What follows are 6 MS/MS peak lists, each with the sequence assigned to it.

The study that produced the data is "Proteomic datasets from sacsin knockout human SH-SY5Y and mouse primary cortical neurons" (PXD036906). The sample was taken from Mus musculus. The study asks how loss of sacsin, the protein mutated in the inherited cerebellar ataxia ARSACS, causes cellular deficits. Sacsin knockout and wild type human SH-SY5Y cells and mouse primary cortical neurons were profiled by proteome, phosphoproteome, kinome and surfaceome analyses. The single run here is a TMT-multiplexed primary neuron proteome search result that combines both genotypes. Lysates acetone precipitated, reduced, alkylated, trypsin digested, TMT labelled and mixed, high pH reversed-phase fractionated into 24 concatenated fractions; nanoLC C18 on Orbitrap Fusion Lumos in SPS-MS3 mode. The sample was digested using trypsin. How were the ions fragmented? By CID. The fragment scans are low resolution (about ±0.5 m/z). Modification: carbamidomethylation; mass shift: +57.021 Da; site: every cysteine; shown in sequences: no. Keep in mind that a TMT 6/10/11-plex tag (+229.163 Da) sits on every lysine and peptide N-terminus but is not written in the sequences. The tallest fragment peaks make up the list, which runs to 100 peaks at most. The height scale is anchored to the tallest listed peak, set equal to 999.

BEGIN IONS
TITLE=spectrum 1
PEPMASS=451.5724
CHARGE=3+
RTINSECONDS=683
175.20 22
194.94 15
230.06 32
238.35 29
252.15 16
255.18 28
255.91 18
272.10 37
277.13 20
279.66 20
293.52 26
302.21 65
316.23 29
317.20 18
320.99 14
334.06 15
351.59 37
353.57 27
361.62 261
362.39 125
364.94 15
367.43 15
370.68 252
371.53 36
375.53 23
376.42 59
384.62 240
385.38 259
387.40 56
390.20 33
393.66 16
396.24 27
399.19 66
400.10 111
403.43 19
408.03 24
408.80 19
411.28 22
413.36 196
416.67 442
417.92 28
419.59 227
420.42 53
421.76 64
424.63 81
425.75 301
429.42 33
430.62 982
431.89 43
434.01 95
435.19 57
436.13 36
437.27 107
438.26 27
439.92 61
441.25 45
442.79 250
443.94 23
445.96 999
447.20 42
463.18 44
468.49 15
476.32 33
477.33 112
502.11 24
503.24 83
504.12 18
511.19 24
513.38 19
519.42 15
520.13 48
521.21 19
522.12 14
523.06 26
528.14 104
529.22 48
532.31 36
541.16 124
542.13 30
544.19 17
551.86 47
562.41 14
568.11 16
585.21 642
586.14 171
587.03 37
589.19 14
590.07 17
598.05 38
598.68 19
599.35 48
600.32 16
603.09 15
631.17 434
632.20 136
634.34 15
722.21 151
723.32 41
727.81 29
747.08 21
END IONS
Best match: SWQHGQQPR
ID confidence: almost certain, 99%
Assigned peaks: [(272.10, "y2"), (400.10, "y3"), (528.14, "y4"), (585.21, "y5"), (722.21, "y6"), (361.62, "y6++"), (425.75, "y7++"), (503.24, "b2"), (631.17, "b3"), (384.62, "b4++"), (413.36, "b5++"), (477.33, "b6++"), (541.16, "b7++"), (504.12, "b2 isotope"), (529.22, "y4 isotope"), (586.14, "y5 isotope"), (632.20, "b3 isotope"), (723.32, "y6 isotope")]

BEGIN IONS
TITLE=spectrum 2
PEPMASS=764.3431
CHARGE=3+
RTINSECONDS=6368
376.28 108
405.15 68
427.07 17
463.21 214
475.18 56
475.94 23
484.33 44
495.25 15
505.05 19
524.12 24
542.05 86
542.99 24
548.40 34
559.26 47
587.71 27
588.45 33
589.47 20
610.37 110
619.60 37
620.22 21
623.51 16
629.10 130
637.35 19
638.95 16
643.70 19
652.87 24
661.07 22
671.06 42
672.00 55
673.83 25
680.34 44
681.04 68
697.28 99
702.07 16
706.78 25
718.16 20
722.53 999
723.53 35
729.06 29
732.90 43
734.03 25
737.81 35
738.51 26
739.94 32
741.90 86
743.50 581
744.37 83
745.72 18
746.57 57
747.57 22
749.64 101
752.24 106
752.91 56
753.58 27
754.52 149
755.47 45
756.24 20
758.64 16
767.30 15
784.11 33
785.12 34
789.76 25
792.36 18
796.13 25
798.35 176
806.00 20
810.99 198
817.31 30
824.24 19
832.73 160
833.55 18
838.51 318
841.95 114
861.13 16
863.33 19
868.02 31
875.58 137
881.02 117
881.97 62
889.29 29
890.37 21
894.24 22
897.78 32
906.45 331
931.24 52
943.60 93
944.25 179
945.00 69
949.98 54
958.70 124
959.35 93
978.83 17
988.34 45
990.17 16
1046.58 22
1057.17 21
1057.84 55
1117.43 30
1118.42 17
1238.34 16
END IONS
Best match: QLEECVEQDFLEHPEC
ID confidence: highly likely, 90%
Assigned peaks: [(405.15, "y3"), (542.05, "y4"), (587.71, "y9++"), (889.29, "b5"), (1117.43, "b7"), (754.52, "b10++"), (810.99, "b11++"), (875.58, "b12++"), (944.25, "b13++"), (1057.17, "b15++"), (542.99, "y4 isotope"), (890.37, "b5 isotope"), (1118.42, "b7 isotope")]

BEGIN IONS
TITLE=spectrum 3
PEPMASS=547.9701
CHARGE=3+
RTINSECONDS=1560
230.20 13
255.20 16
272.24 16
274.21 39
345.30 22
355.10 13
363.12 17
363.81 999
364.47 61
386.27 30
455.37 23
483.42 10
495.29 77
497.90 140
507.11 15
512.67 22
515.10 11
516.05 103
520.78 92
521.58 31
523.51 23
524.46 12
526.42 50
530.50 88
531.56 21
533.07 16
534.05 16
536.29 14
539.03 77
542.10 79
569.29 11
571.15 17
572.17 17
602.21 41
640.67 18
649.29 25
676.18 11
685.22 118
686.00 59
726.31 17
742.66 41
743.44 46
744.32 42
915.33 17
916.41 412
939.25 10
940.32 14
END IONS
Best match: DQEAQDPKPR
ID confidence: highly likely, 90%
Assigned peaks: [(363.81, "y4++"), (520.78, "y7++"), (649.29, "y9++"), (345.30, "b1"), (602.21, "b3"), (916.41, "b6"), (455.37, "b2-H2O"), (542.10, "prec-H2O+++")]

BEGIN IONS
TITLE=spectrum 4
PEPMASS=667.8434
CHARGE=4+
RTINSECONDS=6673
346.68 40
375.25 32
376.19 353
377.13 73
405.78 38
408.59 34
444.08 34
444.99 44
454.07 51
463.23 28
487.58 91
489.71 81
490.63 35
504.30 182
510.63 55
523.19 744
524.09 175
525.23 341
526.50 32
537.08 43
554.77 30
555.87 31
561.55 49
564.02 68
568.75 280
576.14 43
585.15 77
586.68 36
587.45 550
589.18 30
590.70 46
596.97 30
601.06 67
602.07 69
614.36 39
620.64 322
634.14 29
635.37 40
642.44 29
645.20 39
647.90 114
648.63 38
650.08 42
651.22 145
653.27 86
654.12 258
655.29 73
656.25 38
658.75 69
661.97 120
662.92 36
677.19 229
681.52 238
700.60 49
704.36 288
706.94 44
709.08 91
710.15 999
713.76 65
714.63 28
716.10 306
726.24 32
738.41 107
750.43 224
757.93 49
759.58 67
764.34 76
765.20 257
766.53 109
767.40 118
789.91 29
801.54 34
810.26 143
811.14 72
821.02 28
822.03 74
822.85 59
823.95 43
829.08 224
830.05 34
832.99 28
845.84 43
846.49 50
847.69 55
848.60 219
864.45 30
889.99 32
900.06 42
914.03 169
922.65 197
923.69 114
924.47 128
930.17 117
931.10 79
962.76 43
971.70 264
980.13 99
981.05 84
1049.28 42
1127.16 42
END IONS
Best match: TATMLCAASGNPDPEITWFK
ID confidence: almost certain, 99%
Assigned peaks: [(376.19, "y1"), (523.19, "y2"), (709.08, "y3"), (681.52, "y9++"), (738.41, "y10++"), (767.40, "y11++"), (634.14, "b4"), (1049.28, "b8"), (525.23, "b8++"), (654.12, "b11++"), (930.17, "b16++"), (810.26, "y4 or y12++"), (377.13, "y1 isotope"), (524.09, "y2 isotope")]

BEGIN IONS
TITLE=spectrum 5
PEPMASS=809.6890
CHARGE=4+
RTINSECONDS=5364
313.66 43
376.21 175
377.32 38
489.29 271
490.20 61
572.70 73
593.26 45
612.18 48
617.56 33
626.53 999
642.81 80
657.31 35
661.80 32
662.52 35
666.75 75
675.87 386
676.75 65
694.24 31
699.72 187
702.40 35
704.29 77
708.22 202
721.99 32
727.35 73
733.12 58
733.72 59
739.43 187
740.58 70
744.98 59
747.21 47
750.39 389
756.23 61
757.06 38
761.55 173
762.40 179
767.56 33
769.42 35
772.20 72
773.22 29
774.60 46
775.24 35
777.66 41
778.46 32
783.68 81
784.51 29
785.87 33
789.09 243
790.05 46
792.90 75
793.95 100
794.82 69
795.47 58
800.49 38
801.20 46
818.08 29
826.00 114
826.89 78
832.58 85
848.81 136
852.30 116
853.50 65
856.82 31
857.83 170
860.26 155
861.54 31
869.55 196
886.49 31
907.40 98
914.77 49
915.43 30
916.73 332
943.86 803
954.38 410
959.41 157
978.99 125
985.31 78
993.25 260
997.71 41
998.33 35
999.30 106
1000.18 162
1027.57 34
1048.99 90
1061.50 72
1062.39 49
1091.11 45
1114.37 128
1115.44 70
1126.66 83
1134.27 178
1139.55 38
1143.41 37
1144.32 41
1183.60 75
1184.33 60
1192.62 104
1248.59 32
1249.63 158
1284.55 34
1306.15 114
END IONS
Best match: MPWQNVEHVGDQSPYVTSVILHIK
ID confidence: almost certain, 99%
Assigned peaks: [(376.21, "y1"), (489.29, "y2"), (739.43, "y4"), (793.95, "y12++"), (857.83, "y13++"), (943.86, "y15++"), (993.25, "y16++"), (1061.50, "y17++"), (708.22, "y17+++"), (959.41, "y23+++"), (886.49, "b5"), (1114.37, "b7"), (675.87, "b9++"), (826.00, "b12++"), (869.55, "b13++"), (999.30, "b15++"), (1048.99, "b16++"), (1192.62, "b19++"), (1306.15, "b21++"), (916.73, "b22+++"), (954.38, "b23+++"), (860.26, "b13-H2O++"), (626.53, "b8++ or y3"), (377.32, "y1 isotope"), (490.20, "y2 isotope"), (740.58, "y4 isotope"), (1115.44, "b7 isotope")]

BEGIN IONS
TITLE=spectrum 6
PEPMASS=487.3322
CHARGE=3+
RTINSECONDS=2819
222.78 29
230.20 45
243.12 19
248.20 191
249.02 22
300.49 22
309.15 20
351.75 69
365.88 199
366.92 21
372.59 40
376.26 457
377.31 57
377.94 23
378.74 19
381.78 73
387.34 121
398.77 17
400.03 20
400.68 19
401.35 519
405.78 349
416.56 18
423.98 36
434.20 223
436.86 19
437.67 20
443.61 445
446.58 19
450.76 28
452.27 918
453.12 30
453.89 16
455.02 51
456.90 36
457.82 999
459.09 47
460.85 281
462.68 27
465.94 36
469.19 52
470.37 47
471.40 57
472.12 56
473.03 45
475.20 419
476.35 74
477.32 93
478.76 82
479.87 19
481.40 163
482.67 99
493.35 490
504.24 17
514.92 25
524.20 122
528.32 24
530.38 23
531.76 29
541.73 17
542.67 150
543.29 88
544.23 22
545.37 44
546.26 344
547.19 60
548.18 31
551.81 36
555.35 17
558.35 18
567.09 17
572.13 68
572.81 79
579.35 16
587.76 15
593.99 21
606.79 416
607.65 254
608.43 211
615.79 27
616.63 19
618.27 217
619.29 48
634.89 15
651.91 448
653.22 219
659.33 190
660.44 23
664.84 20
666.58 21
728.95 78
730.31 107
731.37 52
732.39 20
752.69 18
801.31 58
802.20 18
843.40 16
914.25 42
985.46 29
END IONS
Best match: DVKLAVK
ID confidence: highly likely, 95%
Assigned peaks: [(376.26, "y1"), (475.20, "y2"), (546.26, "y3"), (659.33, "y4"), (801.31, "b3"), (401.35, "b3++"), (457.82, "b4++"), (985.46, "b5"), (493.35, "b5++"), (542.67, "b6++"), (481.40, "prec-H2O+++"), (377.31, "y1 isotope"), (476.35, "y2 isotope"), (547.19, "y3 isotope"), (660.44, "y4 isotope"), (802.20, "b3 isotope")]